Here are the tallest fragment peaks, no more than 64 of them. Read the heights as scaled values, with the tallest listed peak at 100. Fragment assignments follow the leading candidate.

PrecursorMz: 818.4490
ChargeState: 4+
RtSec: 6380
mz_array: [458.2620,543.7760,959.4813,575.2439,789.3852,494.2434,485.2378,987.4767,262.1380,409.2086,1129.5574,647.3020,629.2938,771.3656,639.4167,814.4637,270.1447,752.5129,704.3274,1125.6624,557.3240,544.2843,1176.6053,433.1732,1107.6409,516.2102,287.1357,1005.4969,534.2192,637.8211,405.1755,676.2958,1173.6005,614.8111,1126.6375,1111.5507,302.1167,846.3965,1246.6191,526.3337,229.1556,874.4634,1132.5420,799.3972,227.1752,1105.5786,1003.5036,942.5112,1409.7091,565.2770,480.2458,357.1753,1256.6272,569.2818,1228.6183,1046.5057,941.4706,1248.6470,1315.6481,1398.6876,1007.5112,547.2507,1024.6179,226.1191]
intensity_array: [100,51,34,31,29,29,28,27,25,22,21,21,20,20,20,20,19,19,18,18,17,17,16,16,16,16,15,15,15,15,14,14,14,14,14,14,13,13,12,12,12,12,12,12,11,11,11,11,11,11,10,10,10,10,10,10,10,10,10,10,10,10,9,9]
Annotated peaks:
262.1380 y2
458.2620 y4
557.3240 y5
814.4637 y8
942.5112 y9
1105.5786 y10
1176.6053 y11
526.3337 b5
639.4167 b6
752.5129 b7
1024.6179 b11
1125.6624 b12
544.2843 y10-H2O(2+)
1107.6409 b12-H2O
287.1357 internal ATN
Likeliest peptide: KANIVIIGTGGTIAGAGAAATNTAAYQSAVVPVDK 0.90
Mods: none
Molecular formula: C143H240N40O47
Theoretical neutral mass: 3269.7620 Da
Matched intensity: 29%
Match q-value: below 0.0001
Protein: Periplasmic L-asparaginase II (ansB, Q1LN10)
Location: 48-82
Organism: Cupriavidus metallidurans
Observed mass: 3269.767 Da
Residues the ladder does not order: K1-V5, G8-G11, I13-A24, S28-V30, P32-V33, D34-K35

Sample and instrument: The analysed material came from Cupriavidus metallidurans CH34. enzyme=trypsin. Fragmentation was carried out by HCD, with Orbitrap Exploris 480 as the instrument.